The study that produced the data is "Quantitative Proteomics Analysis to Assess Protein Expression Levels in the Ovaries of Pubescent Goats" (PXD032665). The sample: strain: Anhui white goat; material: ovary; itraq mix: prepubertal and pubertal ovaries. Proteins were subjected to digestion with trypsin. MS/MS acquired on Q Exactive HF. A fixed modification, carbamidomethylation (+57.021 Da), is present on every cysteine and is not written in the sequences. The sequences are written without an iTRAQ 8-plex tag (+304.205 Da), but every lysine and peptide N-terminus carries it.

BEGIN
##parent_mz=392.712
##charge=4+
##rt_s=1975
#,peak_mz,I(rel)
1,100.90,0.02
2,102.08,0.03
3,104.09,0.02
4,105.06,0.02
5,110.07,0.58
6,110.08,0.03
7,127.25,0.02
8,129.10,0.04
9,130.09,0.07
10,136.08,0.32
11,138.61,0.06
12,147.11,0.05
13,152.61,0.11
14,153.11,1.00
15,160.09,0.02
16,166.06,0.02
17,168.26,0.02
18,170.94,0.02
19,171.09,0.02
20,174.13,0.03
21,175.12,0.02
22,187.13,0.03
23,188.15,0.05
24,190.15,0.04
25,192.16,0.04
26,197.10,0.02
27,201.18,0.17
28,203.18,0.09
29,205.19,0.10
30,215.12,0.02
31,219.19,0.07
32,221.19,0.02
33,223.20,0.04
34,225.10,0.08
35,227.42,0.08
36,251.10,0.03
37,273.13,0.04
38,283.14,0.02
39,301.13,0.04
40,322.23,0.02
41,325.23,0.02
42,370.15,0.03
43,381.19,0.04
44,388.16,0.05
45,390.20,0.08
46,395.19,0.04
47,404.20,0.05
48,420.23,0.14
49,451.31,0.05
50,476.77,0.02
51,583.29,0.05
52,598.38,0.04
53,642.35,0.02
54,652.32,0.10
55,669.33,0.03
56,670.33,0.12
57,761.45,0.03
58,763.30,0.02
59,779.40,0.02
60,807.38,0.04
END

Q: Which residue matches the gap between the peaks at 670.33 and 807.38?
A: Here the gap is 137.05, a match for histidine (H) with its residue mass of 137.06.

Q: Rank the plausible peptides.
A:
1) DYSHYFK (0.99)

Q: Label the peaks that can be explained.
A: imm(H) 110.07 | imm(Y) 136.08 | b1 420.23 | b3 670.33 | b3-18 652.32 | b4^2+ 404.20 | b2 583.29 | y1 451.31 | b4 807.38 | b4-18^2+ 395.19 | y2 598.38 | y3 761.45